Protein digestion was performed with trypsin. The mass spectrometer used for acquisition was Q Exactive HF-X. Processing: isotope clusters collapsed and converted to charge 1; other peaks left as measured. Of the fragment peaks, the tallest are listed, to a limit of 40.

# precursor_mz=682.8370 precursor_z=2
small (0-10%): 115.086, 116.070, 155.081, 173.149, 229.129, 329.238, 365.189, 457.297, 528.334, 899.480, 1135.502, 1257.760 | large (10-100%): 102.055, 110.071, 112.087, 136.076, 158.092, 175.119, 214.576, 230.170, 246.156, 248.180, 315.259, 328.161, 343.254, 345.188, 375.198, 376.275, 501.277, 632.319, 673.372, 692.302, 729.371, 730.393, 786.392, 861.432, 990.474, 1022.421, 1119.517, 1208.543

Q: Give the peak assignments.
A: y1 (175.119); y2 (246.156); y3 (375.198); y6 (692.302); y9 (1022.421); b1 (343.254); b2 (457.297); b4 (673.372); b5 (730.393); b6 (861.432); b7 (990.474); b8 (1119.517); y1-NH3 (158.092); y2-NH3 (229.129); a1 (315.259); E immonium (102.055); R-NH3 immonium (112.087); tag ion (230.170)

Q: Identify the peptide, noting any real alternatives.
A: (tmt)-LNSEGMEEAR
Confidence: 0.99

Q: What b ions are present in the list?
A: b1, b2, b4, b5, b6, b7 and b8.